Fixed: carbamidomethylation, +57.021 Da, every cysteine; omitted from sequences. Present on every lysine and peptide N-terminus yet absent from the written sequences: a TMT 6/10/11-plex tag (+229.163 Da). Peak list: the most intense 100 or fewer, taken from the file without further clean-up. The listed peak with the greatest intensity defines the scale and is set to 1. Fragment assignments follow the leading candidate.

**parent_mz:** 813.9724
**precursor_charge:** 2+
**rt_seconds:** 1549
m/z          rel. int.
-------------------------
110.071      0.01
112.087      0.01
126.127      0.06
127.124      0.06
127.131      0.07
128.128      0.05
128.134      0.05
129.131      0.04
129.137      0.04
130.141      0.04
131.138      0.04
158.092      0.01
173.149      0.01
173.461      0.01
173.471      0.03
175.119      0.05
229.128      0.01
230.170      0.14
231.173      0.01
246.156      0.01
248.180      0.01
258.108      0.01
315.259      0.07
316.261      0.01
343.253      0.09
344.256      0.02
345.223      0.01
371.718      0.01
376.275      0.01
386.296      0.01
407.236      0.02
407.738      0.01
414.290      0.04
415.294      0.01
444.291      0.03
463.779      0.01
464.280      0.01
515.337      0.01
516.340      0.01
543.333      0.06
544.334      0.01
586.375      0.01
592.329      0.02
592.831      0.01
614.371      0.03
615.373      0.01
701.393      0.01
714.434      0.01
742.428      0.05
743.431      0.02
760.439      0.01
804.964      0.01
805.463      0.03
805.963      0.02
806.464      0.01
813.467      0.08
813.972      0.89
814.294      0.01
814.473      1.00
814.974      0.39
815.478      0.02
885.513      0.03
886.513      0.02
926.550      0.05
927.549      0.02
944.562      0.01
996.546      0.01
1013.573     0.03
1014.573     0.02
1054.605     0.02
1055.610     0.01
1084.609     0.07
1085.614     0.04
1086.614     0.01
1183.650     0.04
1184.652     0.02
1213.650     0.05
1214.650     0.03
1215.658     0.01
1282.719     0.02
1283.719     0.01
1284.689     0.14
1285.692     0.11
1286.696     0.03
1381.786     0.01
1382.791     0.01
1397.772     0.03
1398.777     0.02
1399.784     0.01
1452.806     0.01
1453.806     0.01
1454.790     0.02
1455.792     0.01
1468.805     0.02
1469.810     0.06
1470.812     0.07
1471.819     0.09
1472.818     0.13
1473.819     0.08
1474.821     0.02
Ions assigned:
175.12: y(1)
246.16: y(2)
345.22: y(3)
444.29: y(4)
701.39: y(6)
885.51: y(8)
1013.57: y(9)
1084.61: y(10)
1213.65: y(11)
1284.69: y(12)
343.25: b(1)
414.29: b(2)
543.33: b(3)
614.37: b(4)
742.43: b(5)
926.55: b(7)
1054.61: b(8)
1183.65: b(9)
1282.72: b(10)
1381.79: b(11)
158.09: y(1)-NH3
229.13: y(2)-NH3
996.55: y(9)-NH3
315.26: a(1)
386.30: a(2)
515.34: a(3)
586.38: a(4)
714.43: a(5)
804.96: prec-H2O(2+)
805.46: prec-NH3(2+)
813.97: prec(2+)
258.11: QE internal
112.09: immonium R-NH3
230.17: intact tag
126.13: reporter ion
127.12: reporter ion
127.13: reporter ion
128.13: reporter ion
128.13: reporter ion
129.13: reporter ion
129.14: reporter ion
130.14: reporter ion
131.14: reporter ion
231.17: intact tag M+1
316.26: a(1) M+1
344.26: b(1) M+1
415.29: b(2) M+1
516.34: a(3) M+1
544.33: b(3) M+1
615.37: b(4) M+1
743.43: b(5) M+1
805.96: prec-NH3(2+) M+1
806.46: prec-NH3(2+) M+2
814.47: prec(2+) M+1
814.97: prec(2+) M+2
815.48: prec(2+) M+3
886.51: y(8) M+1
927.55: b(7) M+1
1014.57: y(9) M+1
1055.61: b(8) M+1
1085.61: y(10) M+1
1086.61: y(10) M+2
1184.65: b(9) M+1
1214.65: y(11) M+1
1215.66: y(11) M+2
1283.72: b(10) M+1
1285.69: y(12) M+1
1286.70: y(12) M+2
1382.79: b(11) M+1
Peptide: IAEAQALQEVVAR
Estimated confidence: secure
Could also be: none
Mods: only the fixed ones
Formula: C68[13C]4H124N19[15N]O22
Intensity explained: 84%
Backbone bonds with an ion: 11 of 12
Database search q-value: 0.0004
Taxon: Chaetomium thermophilum
Observed mass: 1625.930 Da

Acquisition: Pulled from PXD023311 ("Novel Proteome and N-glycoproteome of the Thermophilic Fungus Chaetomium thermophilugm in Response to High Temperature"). The sample material stems from Thermochaetoides thermophila. Sample conditions: strain: CGMCC 3.17990; material: mycelium; medium: CCM medium; time: 3 days growth; temperature: 30, 50 and 55 °C mixed in one TMT set; fraction: 2. The protein sample was treated with trypsin for digestion. Instrument: Q Exactive Plus; fragmentation: HCD.